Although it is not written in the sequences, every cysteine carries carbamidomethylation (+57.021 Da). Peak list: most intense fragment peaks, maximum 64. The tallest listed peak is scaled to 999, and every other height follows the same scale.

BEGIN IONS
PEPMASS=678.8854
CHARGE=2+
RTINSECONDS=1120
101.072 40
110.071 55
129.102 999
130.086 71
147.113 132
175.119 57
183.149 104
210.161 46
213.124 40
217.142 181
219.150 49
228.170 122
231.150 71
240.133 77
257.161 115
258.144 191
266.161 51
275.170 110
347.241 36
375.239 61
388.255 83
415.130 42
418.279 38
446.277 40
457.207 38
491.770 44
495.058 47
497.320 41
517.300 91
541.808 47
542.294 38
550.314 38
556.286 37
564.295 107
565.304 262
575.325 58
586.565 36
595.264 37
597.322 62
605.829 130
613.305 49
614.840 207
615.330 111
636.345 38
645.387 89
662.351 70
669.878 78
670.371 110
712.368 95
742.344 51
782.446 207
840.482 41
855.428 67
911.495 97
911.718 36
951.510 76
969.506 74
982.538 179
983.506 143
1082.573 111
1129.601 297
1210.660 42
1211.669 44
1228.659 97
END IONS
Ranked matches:
* KVFAEHKEIQK [99%]
PTMs: none
Formula: C62H101N17O17
Matched intensity: 73%
Cleavages seen: 10 of 10
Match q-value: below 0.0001
Protein's organism: Mus musculus
Precursor neutral mass: 1355.756 Da
Interpreted peaks:
mz,ion
101.07,Q immonium
110.07,H immonium
129.10,y1-H2O
130.09,y1-NH3
147.11,y1
210.16,b2-H2O
228.17,b2
257.16,y2-H2O
258.14,y2-NH3
266.16,int. HK
275.17,y2
347.24,a3
375.24,b3
388.26,y3
418.28,a4
446.28,b4
491.77,y8++
517.30,y4
541.81,b9++
565.30,y9++
575.33,b5
597.32,b10-NH3++
605.83,b10++
614.84,y10++
645.39,y5
669.88,prec-H2O++
670.37,prec-NH3++
712.37,b6
782.45,y6
840.48,b7
911.50,y7
951.51,b8-H2O
969.51,b8
982.54,y8
1129.60,y9
1210.66,b10
1211.67,b10 iso1
1228.66,y10

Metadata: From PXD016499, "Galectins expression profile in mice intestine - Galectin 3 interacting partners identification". Sample from Mus musculus. Conditions of this sample: strain: C57BL/6; material: jejunum enterocytes. Peptides were generated by digestion with trypsin. Peptides were fragmented with HCD.